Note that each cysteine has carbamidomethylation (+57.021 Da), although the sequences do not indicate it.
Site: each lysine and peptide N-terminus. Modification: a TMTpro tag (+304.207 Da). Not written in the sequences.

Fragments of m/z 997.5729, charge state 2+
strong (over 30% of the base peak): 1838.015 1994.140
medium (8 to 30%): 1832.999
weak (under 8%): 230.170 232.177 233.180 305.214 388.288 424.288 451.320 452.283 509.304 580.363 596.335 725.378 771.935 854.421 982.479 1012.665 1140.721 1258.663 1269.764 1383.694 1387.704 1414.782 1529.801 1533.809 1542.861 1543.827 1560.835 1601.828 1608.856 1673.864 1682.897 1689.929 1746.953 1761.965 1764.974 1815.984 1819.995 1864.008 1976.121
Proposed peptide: FGSEEQKEK
Chance of being right: 0.99
Also possible: none
PTMs: only the fixed ones
Formula: C70[13C]21H147N15[15N]6O27
Matched intensity: 53%
Bond coverage: 8 of 8
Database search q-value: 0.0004
Source protein: Short-chain specific acyl-CoA dehydrogenase, mitochondrial (ACADS, A0A9F5IRZ8)
Location: 96-104
Species: Python bivittatus
Neutral mass: 1993.131 Da
Residues the ladder does not order: none
Peaks accounted for:
305.214: cleaved tag
424.288: a1
451.320: y1
452.283: b1
509.304: b2
580.363: y2
596.335: b3
725.378: b4
771.935: y8++
854.421: b5
982.479: b6
1012.665: y3
1140.721: y4
1269.764: y5
1414.782: b7
1542.861: y8
1543.827: b8
1994.140: p

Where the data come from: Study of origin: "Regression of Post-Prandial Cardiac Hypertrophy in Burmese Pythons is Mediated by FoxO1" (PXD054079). Sample organism: Python bivittatus. The sample: material: heart ventricle tissue; mixed: pooled feeding timepoints (TMT multiplex). Proteins were digested with trypsin. Tandem mass spectra were obtained on Q Exactive HF-X. The peak lists were processed by MaxQuant, which moves fragments of known charge to their 1+ m/z.